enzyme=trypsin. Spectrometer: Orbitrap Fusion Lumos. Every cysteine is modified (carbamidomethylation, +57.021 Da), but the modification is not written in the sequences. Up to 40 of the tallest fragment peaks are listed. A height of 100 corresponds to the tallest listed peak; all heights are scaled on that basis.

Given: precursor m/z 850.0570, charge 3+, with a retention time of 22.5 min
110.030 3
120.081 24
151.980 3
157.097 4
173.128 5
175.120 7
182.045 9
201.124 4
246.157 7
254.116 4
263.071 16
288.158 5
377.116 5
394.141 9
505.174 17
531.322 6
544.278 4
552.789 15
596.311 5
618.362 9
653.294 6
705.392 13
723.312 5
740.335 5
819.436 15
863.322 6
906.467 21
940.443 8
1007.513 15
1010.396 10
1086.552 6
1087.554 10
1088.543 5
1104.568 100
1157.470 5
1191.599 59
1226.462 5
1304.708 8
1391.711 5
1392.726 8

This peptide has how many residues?
It has 24 residues.

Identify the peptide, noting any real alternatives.
DM(+15.99)NQPSSSFFSISPTSNSSATIAR
Assignment confidence: 99%
Next best: none

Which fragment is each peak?
ion	m/z
y11	1104.57
y12	1191.60
imm(F)	120.08
y9	906.47
b4	505.17
b2	263.07
y11 2+	552.79
y10	1007.51
y8	819.44
y7	705.39
b9	1010.40
y11-NH3	1087.55
y6	618.36
y14 M+1	1392.73
y2	246.16
y1	175.12
internal PSSSFF	653.29
b8	863.32
y5	531.32
y21 2+	1086.55
b3	377.12
internal SI-CO	173.13
y12 2+	596.31
b10	1157.47
y14	1391.71
internal SIS	288.16
y11-NH3 2+	544.28
internal SI	201.12